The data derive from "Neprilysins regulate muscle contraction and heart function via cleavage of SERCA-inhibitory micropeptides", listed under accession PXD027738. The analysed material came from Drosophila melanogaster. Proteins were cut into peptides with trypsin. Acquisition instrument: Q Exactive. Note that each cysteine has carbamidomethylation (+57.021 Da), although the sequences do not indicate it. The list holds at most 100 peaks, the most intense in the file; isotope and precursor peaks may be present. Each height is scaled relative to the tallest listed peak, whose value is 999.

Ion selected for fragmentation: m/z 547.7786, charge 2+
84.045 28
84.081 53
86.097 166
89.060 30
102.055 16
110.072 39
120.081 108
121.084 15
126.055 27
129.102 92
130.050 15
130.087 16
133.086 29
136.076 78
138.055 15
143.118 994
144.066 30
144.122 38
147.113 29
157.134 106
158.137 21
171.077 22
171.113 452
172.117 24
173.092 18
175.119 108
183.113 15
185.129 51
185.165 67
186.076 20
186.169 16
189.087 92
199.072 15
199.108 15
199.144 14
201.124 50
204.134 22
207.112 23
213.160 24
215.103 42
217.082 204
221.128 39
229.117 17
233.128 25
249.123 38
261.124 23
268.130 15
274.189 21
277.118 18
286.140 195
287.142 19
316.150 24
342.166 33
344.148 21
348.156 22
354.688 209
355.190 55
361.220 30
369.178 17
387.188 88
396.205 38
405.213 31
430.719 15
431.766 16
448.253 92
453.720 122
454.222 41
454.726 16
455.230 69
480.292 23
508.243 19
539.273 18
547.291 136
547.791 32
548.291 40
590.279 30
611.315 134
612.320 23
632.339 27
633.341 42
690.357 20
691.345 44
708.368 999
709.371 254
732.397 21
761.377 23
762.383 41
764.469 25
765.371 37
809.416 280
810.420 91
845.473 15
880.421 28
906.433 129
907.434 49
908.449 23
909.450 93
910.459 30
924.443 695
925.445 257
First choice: AVDTPYSSVR
Assignment confidence: near certain, 99%
Molecular formula: C47H75N13O17; Monoisotopic mass: 1093.5404 Da; Mass error: +2.1 ppm; Intensity explained: 74%; Bond coverage: 8 of 9; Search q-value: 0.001; From protein: MIP24391p (Dmel\CG8541, Q9VS76); Organism: Drosophila melanogaster
Ion assignments: 136.076 Y immonium, 143.118 a2, 144.122 a2 isotope, 171.113 b2, 172.117 b2 isotope, 175.119 y1, 189.087 int(DT-CO), 199.072 int(DT-H2O), 199.108 int(TP), 215.103 int(VD), 217.082 int(DT), 233.128 int(PY-CO), 261.124 int(PY), 268.130 b3-H2O, 274.189 y2, 286.140 b3, 287.142 b3 isotope, 316.150 int(VDT), 348.156 int(PYS), 354.688 y6++, 355.190 y6++ isotope, 361.220 y3, 369.178 b4-H2O, 387.188 b4, 396.205 y7-H2O++, 405.213 y7++, 448.253 y4, 453.720 y8-H2O++, 454.222 y8-H2O++ isotope, 454.726 y8-H2O++ 2nd isotope, 611.315 y5, 612.320 y5 isotope, 690.357 y6-H2O, 691.345 y6-NH3, 708.368 y6, 709.371 y6 isotope, 809.416 y7, 810.420 y7 isotope, 906.433 y8-H2O, 907.434 y8-H2O isotope, 924.443 y8, 925.445 y8 isotope